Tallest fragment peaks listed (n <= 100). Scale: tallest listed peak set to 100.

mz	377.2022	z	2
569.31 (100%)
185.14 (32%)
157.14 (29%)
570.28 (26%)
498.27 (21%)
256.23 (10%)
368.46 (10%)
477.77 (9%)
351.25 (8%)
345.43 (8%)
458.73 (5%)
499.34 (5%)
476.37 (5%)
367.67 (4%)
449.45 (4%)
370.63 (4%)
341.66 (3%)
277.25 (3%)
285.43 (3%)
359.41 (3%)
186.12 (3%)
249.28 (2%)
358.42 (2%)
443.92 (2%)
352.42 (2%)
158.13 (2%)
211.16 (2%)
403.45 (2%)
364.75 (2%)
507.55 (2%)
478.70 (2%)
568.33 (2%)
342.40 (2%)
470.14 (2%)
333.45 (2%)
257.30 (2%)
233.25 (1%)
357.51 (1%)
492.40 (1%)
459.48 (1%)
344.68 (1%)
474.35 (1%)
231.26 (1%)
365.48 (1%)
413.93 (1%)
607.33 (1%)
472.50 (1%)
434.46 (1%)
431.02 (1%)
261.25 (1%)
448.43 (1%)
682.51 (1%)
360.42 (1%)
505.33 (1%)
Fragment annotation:
y4: 498.27
y5: 569.31
y6 2+: 341.66
b2: 185.14
b3: 256.23
a2: 157.14
precursor-H2O 2+: 368.46
y4 isotope: 499.34
y5 isotope: 570.28
What it could be:
* ALAMGYK [about even, 45%]
* ALAFGM[Oxidation]K [about even, 40%]
* something else [less likely, 15%]
More than one peptide fits the precursor and some of the fragments.
Precursor neutral mass: 752.390 Da

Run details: Digestion: trypsin. Low-resolution MS/MS; allow 0.5 m/z on fragment masses.